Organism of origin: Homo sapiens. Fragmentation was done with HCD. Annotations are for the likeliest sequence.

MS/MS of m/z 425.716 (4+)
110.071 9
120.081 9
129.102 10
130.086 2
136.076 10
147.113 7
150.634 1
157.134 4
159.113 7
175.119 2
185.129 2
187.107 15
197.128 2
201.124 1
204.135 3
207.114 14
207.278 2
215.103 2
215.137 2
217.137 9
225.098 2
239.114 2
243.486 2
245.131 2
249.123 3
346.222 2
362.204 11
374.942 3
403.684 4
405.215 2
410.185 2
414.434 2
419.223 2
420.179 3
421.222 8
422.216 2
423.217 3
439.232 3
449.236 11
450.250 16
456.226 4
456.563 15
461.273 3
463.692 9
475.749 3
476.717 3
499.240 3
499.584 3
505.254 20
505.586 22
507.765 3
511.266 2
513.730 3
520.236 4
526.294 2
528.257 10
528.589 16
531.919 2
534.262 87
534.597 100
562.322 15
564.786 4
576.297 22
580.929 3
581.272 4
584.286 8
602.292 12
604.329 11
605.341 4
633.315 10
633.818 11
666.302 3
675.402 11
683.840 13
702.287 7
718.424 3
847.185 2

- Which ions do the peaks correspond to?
  110.071 (imm. H), 120.081 (imm. F), 129.102 (y1-H2O), 130.086 (y1-NH3), 147.113 (y1), 159.113 (a2), 187.107 (b2), 204.135 (y2), 362.204 (y4), 449.236 (y5), 450.250 (y9(2+)), 456.226 (y13(3+)), 505.254 (y14(3+)), 505.586 (y14(3+) M+1), 507.765 (y10(2+)), 534.262 (y15(3+)), 534.597 (y15(3+) M+1), 562.322 (y6), 564.786 (y11(2+)), 633.315 (y12(2+)), 633.818 (y12(2+) M+1), 675.402 (y7), 683.840 (y13(2+))

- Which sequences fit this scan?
  VSFTHNDSHLISTGGK
ID confidence: 99%

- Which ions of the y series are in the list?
  y1, y2, y4, y5, y6, y7, y9, y10, y11, y12, y13, y14 and y15.

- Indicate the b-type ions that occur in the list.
  b2.

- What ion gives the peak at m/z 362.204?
  Peak at m/z 362.204, assigned y4: the last 4 residues (TGGK), charge 1+.